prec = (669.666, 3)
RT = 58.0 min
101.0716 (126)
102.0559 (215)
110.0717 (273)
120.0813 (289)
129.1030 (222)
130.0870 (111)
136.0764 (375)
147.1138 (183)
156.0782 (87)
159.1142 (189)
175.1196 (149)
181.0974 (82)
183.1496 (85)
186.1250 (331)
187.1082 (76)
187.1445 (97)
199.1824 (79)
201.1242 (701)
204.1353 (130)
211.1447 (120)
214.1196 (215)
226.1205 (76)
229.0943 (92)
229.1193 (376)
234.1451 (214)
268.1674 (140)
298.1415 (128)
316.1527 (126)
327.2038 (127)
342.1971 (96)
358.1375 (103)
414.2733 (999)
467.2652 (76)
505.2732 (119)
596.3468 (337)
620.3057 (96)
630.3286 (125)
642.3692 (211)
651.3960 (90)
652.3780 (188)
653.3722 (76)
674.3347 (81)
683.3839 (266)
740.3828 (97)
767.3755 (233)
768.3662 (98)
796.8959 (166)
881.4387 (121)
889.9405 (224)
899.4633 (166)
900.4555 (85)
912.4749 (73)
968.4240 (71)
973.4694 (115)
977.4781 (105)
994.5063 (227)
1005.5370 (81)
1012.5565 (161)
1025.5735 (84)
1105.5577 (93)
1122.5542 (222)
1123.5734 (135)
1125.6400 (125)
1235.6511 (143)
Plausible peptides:
#1 VESVNNELQNIFDRDSK (99%)
Mods: none
Monoisotopic mass: 2005.9705 Da
Intensity explained: 41%
Bond coverage: 11 of 16
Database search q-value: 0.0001
Protein match: ATPase expression protein 1, mitochondrial (AEP1, P32493)
Protein positions: 173-189
Taxon: Saccharomyces cerevisiae
Neutral mass: 2005.976 Da
Fragment ions: a2 = 201.1242, b2 = 229.1193, immonium F = 120.0813, y6 = 767.3755, y8 = 994.5063, y15^2 = 889.9405, y1-H2O = 129.1030, y9 = 1122.5542, immonium E = 102.0559, y2 = 234.1451, y1 = 147.1138, y13^2 = 796.8959, y10 = 1235.6511, b3-H2O = 298.1415, b3 = 316.1527, immonium Q = 101.0716, y15-NH3^2 = 881.4387, y4 = 505.2732, y1-NH3 = 130.0870, y8-NH3 = 977.4781, int. NNE = 358.1375, y5 = 620.3057, y11-NH3^2 = 674.3347

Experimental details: The sample is from Saccharomyces cerevisiae. Sample details: material: mitochondria; genotype: fmp40 deletion; method: Orbitrap Exploris 480, DDA positive mode. Peptides were produced with trypsin as the protease. Frag. method: HCD.